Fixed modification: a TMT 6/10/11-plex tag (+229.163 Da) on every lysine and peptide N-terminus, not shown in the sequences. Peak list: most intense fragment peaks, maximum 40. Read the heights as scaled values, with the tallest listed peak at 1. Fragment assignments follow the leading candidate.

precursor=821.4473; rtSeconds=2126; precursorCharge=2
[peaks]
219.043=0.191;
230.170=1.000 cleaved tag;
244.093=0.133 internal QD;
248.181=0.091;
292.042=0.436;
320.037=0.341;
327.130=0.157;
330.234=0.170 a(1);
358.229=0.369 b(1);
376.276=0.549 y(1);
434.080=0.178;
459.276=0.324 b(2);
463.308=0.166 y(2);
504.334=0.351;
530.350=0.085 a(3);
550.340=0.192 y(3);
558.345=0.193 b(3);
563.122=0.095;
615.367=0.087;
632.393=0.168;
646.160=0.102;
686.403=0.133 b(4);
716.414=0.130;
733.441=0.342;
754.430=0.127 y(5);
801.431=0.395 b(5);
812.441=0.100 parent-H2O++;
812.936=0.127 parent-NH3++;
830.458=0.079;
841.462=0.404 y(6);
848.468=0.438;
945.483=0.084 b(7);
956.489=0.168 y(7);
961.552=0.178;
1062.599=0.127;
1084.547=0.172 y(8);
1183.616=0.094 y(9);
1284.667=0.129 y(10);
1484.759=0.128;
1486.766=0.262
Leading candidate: QTVQDSGFSSK
Reliability: 99%
PTMs: only the fixed ones
Theoretical neutral mass: 1640.8775 Da
Mass error: +1.5 ppm
Share of listed intensity explained: 57%
Backbone bonds with an ion: 10 of 10
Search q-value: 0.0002
Organism: Drosophila melanogaster
Precursor neutral mass: 1640.880 Da
Stretches of unproven order: none

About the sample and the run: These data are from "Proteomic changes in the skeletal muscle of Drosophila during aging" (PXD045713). The sample under study is from Drosophila melanogaster. Peptides were generated by digestion with trypsin. The instrument in this experiment was Orbitrap Fusion; ions were fragmented by HCD.